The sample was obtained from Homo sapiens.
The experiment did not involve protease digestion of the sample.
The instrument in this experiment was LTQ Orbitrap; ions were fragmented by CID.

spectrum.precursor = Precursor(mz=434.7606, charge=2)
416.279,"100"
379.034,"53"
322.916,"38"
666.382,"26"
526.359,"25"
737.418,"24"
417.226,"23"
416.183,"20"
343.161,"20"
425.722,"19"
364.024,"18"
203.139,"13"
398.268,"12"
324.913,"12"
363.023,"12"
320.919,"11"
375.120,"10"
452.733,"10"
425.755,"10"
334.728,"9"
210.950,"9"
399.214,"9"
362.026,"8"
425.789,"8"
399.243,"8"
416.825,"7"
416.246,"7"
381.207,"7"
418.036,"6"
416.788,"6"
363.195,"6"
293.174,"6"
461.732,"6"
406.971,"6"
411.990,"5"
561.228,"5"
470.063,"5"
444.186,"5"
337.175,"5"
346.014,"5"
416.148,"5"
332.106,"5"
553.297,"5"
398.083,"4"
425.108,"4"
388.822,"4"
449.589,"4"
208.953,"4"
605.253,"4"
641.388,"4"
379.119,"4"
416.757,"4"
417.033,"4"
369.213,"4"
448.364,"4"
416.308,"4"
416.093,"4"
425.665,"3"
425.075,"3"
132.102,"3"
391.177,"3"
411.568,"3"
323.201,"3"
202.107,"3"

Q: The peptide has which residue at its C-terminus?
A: Residue: leucine or isoleucine (L/I).

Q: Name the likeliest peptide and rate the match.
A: GAVDPLLAL
Confidence: almost certain, 99%
Competing matches: n/a

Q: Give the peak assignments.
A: 132.102 y1; 203.139 y2; 343.161 b4; 425.755 parent-H2O 2+; 526.359 y5; 553.297 b6; 641.388 y6; 666.382 b7; 737.418 b8

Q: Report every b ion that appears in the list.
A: b4, b6, b7 and b8.

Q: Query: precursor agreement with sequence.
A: The error is +0.1 ppm, given a calculated m/z of 434.7606.